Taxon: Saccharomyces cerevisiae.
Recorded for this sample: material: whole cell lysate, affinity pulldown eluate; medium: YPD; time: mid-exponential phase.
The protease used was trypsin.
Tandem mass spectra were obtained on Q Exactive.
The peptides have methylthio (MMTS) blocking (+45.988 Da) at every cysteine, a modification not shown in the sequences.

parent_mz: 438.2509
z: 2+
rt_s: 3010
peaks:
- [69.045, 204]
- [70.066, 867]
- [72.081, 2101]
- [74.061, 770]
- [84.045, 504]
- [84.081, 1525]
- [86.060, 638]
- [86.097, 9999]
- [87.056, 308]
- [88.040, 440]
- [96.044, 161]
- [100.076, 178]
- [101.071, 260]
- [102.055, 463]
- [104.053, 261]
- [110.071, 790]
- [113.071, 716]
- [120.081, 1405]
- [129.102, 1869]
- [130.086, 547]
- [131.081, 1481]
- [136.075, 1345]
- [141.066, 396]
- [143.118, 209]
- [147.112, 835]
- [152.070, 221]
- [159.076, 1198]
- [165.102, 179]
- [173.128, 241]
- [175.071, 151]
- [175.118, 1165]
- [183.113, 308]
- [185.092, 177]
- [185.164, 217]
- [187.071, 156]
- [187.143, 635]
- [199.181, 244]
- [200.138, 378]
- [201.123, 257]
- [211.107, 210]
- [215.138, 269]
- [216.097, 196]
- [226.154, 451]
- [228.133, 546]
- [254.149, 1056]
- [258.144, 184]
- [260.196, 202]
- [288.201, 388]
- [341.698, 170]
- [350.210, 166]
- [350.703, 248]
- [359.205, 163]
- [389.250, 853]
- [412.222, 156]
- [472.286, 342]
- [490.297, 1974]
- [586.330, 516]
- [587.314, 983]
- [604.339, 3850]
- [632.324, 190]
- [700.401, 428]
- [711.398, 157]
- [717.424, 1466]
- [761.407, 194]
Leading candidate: GTLNTTLR
How sure: 0.99
Elemental formula: C36H66N12O13
Calculated monoisotopic mass: 874.4872 Da
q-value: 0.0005
Organism: Saccharomyces cerevisiae
Observed mass: 874.487 Da
Residues whose order the peaks leave open: G1-T2
Peak identities: imm(L/I) 86.097, y5 604.339, y4 490.297, a2 131.081, y6 717.424, b2 159.076, y1 175.118, b3-H2O 254.149, y5-NH3 587.314, y3 389.250, imm(T) 74.061, TL-CO internal 187.143, LN internal 228.133, y5-H2O 586.330, y6-NH3 700.401, b2-H2O 141.066, y2 288.201, LN-CO internal 200.138, y4-H2O 472.286, imm(N) 87.056, TL internal 215.138, y6-NH3++ 350.703, NT internal 216.097, y6-H2O++ 350.210